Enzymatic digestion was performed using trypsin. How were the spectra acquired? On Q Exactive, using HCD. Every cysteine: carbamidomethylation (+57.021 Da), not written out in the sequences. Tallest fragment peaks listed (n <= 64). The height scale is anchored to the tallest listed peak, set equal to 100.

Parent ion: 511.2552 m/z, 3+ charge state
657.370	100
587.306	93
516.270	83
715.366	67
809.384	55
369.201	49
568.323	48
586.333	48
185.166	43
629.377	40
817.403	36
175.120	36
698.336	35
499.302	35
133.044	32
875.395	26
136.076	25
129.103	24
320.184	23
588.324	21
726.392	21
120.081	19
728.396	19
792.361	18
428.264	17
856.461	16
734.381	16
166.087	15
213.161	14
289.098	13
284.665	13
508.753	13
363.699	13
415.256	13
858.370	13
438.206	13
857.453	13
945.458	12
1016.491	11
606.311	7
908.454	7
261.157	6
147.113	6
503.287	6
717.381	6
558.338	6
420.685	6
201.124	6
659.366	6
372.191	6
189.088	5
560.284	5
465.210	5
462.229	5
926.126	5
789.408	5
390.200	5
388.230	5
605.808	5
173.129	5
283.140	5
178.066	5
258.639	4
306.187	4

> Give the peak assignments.
120.081 (F immonium) | 133.044 (C(cam) immonium) | 175.120 (y1) | 258.639 (y4²⁺) | 284.665 (b6-H2O²⁺) | 289.098 (internal CQ) | 320.184 (b7-H2O²⁺) | 369.201 (y3) | 428.264 (b4) | 438.206 (y7²⁺) | 465.210 (y8-NH3²⁺) | 499.302 (b5) | 508.753 (b10²⁺) | 516.270 (y4) | 558.338 (a6) | 568.323 (b6-H2O) | 586.333 (b6) | 587.306 (y5) | 629.377 (a7) | 657.370 (b7) | 698.336 (y6-NH3) | 715.366 (y6) | 789.408 (a8) | 817.403 (b8) | 858.370 (y7-NH3) | 875.395 (y7) | 945.458 (b9) | 1016.491 (b10)

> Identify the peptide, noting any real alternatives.
* RTGLASACQAFGHR (very strong, 99%)

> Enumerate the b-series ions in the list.
b4, b5, b6, b7, b8, b9 and b10.

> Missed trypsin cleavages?
Total missed: 1 (after R1).